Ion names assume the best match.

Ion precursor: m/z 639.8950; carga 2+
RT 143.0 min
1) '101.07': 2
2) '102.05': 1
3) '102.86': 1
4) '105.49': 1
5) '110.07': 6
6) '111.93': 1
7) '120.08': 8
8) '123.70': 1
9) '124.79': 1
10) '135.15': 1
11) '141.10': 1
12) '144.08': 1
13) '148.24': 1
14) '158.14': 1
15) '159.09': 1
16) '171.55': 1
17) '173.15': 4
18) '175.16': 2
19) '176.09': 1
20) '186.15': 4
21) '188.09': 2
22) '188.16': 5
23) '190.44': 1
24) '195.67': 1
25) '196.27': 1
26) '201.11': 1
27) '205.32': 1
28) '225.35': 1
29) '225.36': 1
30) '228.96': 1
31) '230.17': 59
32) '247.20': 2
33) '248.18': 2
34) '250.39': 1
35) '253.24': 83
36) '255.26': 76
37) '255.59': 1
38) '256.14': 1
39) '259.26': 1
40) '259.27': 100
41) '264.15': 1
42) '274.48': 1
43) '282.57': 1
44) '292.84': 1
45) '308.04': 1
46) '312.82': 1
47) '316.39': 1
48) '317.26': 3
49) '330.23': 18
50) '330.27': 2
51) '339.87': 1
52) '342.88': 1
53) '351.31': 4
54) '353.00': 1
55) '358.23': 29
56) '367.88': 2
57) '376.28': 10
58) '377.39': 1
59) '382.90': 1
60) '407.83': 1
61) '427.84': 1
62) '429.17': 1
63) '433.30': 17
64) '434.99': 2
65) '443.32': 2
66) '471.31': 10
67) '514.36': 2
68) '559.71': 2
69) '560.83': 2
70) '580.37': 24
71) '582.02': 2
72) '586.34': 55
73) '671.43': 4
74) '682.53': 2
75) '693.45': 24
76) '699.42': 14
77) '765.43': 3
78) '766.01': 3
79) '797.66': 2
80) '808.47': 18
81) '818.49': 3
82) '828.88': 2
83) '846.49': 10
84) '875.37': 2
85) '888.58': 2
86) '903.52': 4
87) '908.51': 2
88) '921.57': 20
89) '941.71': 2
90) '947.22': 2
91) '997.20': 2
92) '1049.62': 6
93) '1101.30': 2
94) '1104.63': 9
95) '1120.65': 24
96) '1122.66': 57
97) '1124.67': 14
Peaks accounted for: 101.07 Imm-Q, 120.08 Imm-F, 230.17 cleaved tag, 330.23 a1, 358.23 b1, 376.28 y1, 433.30 y2, 443.32 a2, 471.31 b2, 580.37 y3, 586.34 b3, 671.43 a4, 693.45 y4, 699.42 b4, 808.47 y5, 846.49 b5, 903.52 b6, 921.57 y6
Peptide: [TMT6plex]-QLDLFGK[TMT6plex]
Match confidence: 99%
Mods: a TMT 6/10/11-plex tag on the N-terminus and a TMT 6/10/11-plex tag on K7 | Formula: C54[13C]8H101N11[15N]2O15 | Theoretical neutral mass: 1277.7749 Da | Mass error: +0.4 ppm | Share of listed intensity explained: 40% | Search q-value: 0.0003 | Neutral mass: 1277.775 Da | Order not shown by the fragments: none

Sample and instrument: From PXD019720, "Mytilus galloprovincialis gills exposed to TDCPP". Organism(s): Mytilus galloprovincialis. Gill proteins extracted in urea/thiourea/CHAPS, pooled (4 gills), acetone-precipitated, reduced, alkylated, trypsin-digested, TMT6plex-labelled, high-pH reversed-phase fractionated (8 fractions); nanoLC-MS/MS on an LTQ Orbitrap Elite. Sample conditions: run type: fraction series; material: gills; mixed conditions: control, solvent control (acetone) and TDCPP 10 µg/L at 7 and 28 days; extract: high pH reversed-phase peptide fraction; fraction: fraction 6. For digestion, trypsin was used. MS used: LTQ Orbitrap Elite.